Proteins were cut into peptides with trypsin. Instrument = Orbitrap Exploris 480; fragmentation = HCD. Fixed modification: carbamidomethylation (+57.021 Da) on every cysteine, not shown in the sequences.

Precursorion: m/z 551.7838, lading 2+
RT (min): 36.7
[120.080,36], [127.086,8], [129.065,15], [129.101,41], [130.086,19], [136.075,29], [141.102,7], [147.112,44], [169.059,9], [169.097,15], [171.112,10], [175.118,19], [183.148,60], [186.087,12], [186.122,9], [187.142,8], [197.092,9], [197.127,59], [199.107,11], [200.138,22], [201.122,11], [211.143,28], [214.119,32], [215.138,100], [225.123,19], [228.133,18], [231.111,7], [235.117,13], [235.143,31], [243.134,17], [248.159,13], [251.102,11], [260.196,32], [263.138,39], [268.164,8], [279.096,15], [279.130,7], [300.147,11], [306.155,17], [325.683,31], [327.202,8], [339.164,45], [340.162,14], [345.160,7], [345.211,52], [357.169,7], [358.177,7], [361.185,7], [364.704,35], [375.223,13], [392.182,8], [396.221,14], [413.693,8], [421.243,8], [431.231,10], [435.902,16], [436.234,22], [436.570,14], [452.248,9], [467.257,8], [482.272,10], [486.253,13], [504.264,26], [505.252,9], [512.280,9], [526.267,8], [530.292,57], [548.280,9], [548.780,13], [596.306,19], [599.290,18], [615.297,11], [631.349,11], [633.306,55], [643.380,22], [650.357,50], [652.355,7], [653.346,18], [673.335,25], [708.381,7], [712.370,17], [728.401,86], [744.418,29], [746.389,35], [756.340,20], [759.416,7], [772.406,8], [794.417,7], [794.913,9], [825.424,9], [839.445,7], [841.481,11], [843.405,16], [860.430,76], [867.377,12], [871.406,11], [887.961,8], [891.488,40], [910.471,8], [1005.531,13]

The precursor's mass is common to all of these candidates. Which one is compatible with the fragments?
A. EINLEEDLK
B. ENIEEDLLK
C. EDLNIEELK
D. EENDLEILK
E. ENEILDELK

EINLEEDLK (A).

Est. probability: 99%
Annotation: a2+ (215.138); y7+ (860.430); y5+ (633.306); b3-H2O+ (339.164); y1+ (147.112); y1-H2O+ (129.101); y6+ (746.389); y2+ (260.196); y4+ (504.264); b2-H2O+ (225.123); y1-NH3+ (130.086); b2+ (243.134); y7-NH3+ (843.405); y3+ (375.223); y4-H2O+ (486.253); y5-H2O+ (615.297); b4-H2O+ (452.248)